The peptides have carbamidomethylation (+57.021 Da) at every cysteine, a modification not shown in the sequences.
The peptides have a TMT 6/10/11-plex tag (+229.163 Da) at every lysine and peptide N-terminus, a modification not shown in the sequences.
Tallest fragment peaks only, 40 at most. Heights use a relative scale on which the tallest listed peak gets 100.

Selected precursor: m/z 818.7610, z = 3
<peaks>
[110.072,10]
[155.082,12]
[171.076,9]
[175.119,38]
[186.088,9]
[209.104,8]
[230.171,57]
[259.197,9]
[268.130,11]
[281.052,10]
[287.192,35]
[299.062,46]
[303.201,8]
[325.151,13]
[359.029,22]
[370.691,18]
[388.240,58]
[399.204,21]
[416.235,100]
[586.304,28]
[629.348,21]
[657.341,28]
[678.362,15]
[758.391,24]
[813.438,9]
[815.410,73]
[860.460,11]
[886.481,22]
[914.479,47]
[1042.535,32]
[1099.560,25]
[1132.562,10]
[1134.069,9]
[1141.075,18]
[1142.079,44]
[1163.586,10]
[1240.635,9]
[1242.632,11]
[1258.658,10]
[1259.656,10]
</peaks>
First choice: GEP(+15.99)GATGVQGPP(+15.99)GP(+15.99)AGEEGKR (confidence 0.65); else GEP(+15.99)GATGVQGP(+15.99)P(+15.99)GPAGEEGKR (confidence 0.05)
Measured neutral mass: 2453.261 Da
Peak identities (first sequence):
mz,ion
175.119,y1
1258.658,y10
678.362,y11++
287.192,b1
416.235,b2
586.304,b4
657.341,b5
758.391,b6
815.410,b7
914.479,b8
1042.535,b9
1099.560,b10
259.197,a1
388.240,a2
629.348,a5
886.481,a8
155.082,GP internal
171.076,P(+15.99)G internal
186.088,QG internal
268.130,GPP(+15.99) internal
325.151,GPP(+15.99)G internal
230.171,whole tag
1259.656,y10 13C

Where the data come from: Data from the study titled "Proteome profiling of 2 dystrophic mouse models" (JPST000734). The specimen is from Mus musculus. Cleaved with trypsin. For these measurements the instrument was Q Exactive and fragmentation was done by HCD.